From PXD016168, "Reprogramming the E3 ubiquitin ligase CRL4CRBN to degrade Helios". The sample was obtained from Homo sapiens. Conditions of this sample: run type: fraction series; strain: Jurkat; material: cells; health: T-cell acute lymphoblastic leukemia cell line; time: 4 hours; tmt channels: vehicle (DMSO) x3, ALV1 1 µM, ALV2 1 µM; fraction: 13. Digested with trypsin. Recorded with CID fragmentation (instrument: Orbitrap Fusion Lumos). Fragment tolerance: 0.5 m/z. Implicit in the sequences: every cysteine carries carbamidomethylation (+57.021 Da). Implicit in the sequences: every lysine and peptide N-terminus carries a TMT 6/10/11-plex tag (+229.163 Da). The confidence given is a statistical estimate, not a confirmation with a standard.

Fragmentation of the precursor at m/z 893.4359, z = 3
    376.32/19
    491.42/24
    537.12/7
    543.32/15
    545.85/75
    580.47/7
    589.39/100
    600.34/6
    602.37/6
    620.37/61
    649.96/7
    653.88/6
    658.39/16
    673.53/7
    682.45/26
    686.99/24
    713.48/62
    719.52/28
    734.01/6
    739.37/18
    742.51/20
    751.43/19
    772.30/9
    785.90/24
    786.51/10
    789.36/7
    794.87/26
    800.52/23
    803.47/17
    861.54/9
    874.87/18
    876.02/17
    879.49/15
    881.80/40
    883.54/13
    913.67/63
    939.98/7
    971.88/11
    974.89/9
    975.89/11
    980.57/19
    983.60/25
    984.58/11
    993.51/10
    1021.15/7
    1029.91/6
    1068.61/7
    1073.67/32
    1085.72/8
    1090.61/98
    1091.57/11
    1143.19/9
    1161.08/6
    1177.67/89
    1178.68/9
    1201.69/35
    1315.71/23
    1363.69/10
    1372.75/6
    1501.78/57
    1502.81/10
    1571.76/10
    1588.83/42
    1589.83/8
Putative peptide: QGQGLSLCQNGESPNCVEDK 0.99
Mods: only the fixed ones
Molecular formula: C103[13C]8H182N30[15N]2O40S2
Theoretical neutral mass: 2677.2842 Da
Precursor error: +0.6 ppm
Cleavages seen: 18 of 19
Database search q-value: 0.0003
Protein's organism: Homo sapiens
Order not fixed by the main ion series: G2-Q3
Ions assigned:
    376.32/19 "y1"
    491.42/24 "y2"
    537.12/7 "none"
    543.32/15 "b3"
    545.85/75 "y7^2"
    580.47/7 "none"
    589.39/100 "y8^2"
    600.34/6 "b4"
    602.37/6 "y3-18"
    620.37/61 "y3"
    649.96/7 "none"
    653.88/6 "y9^2"
    658.39/16 "b10^2"
    673.53/7 "y10-18^2"
    682.45/26 "y10^2"
    686.99/24 "b11^2"
    713.48/62 "b5"
    719.52/28 "y4"
    734.01/6 "none"
    739.37/18 "y11^2"
    742.51/20 "b12-18^2"
    751.43/19 "b12^2"
    772.30/9 "none"
    785.90/24 "b13-18^2"
    786.51/10 "none"
    789.36/7 "none"
    794.87/26 "none"
    800.52/23 "b6"
    803.47/17 "y12^2"
    861.54/9 "y5-18"
    874.87/18 "none"
    876.02/17 "none"
    879.49/15 "y5"
    881.80/40 "none"
    883.54/13 "y13^2"
    913.67/63 "b7"
    939.98/7 "y14^2"
    971.88/11 "none"
    974.89/9 "none"
    975.89/11 "none"
    980.57/19 "b16^2"
    983.60/25 "y15^2"
    984.58/11 "none"
    993.51/10 "y6"
    1021.15/7 "b17-18^2"
    1029.91/6 "b17^2"
    1068.61/7 "y17^2"
    1073.67/32 "b8"
    1085.72/8 "b18-18^2"
    1090.61/98 "y7"
    1091.57/11 "y7 isotope"
    1143.19/9 "b19-18^2"
    1161.08/6 "y19^2"
    1177.67/89 "y8"
    1178.68/9 "y8 isotope"
    1201.69/35 "b9"
    1315.71/23 "b10"
    1363.69/10 "y10"
    1372.75/6 "b11"
    1501.78/57 "b12"
    1502.81/10 "b12 isotope"
    1571.76/10 "b13-17"
    1588.83/42 "b13"
    1589.83/8 "b13 isotope"